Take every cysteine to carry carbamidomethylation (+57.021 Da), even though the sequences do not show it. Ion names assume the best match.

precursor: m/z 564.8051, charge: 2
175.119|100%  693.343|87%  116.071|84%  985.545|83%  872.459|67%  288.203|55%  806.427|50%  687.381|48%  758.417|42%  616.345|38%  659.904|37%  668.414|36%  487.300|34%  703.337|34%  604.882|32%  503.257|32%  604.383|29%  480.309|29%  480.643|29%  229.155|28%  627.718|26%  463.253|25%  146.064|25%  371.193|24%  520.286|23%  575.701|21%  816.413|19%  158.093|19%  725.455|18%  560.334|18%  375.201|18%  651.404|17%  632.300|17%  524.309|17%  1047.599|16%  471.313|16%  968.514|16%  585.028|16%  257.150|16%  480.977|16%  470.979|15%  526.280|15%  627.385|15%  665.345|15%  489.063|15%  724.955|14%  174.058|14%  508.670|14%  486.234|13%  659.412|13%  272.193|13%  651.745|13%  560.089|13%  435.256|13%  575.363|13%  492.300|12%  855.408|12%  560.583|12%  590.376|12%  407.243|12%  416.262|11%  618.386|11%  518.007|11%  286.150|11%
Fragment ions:
m/z 175.12: y1
m/z 416.26: y3
m/z 487.30: y4
m/z 616.35: y5
m/z 687.38: y6
m/z 758.42: y7
m/z 872.46: y8
m/z 985.55: y9
m/z 257.15: b2
m/z 371.19: b3
m/z 158.09: y1-NH3
m/z 286.15: y2-NH3
m/z 968.51: y9-NH3
m/z 116.07: a1
m/z 229.16: a2
Peptide call: [Dimethyl]-DLNAAEALQR
Posterior probability: 90%
Modified residues: dimethylation on the N-terminus
Elemental formula: C47H81N15O17
Monoisotopic mass: 1127.5935 Da
Mass error: +1.9 ppm
Intensity explained: 37%
Bond coverage: 8 of 9
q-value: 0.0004
Measured neutral mass: 1127.596 Da

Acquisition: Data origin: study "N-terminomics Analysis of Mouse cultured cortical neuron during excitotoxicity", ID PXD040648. Taxonomy: Mus musculus. Sample conditions: strain: C57BL/6; material: primary cortical neurons (embryonic, 7 days in vitro); medium: neurobasal medium with B27; extract: N-terminal peptide enrichment (TAILS); fraction: fraction 1. The proteins underwent trypsin digestion. Run on LTQ Orbitrap, fragmented with HCD.